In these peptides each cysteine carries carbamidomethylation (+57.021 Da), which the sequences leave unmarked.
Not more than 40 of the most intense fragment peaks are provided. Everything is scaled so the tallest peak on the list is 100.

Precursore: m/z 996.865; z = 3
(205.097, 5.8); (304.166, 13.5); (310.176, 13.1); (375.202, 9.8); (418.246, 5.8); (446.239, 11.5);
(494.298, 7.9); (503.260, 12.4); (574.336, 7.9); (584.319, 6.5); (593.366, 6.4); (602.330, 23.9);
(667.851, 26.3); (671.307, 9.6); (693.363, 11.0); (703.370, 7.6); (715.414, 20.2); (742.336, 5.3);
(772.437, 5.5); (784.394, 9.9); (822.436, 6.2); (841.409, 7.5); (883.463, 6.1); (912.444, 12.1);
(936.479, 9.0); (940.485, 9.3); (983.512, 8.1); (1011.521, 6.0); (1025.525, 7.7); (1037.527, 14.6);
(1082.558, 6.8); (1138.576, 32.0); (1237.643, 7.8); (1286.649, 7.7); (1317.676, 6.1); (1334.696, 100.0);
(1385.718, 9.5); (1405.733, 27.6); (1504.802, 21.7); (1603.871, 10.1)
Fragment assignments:
* 310.176 = y2 +YK
* 494.298 = y4 +AI
* 593.366 = y5 +V
* 822.436 = y7 +ND
* 936.479 = y8 +N
* 1037.527 = y9 +T
* 1138.576 = y10 +T
* 1237.643 = y11 +V
* 1334.696 = y12 +P
* 667.851 = y12(2+)
* 1405.733 = y13 +A
* 703.370 = y13(2+)
* 1504.802 = y14 +V
* 1603.871 = y15 +V
* 205.097 = b2 +GF
* 304.166 = b3 +V
* 375.202 = b4 +A
* 446.239 = b5 +A
* 503.260 = b6 +G
* 602.330 = b7 +V
* 715.414 = b8 +L
* 772.437 = b9 +G
* 1286.649 = b14
* 1385.718 = b15 +V
* 1317.676 = y12-17
* 584.319 = b7-18
* 418.246 = a5
* 574.336 = a7
Hits: {"GFVAAGVLGTQGNNVVVAPVTTNNDVAIYK": "99%"}
Mods: none | Formula: C133H214N36O42 | Theoretical neutral mass: 2987.5716 Da | Cleavages seen: 21 of 29 | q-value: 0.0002 | Observed mass: 2987.573 Da

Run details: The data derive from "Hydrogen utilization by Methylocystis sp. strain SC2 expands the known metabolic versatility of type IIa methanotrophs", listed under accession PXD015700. The material is from Methylocystis hydrogenophila. Recorded for this sample: strain: SC2; material: cells. Digested with trypsin. The instrument was Q Exactive.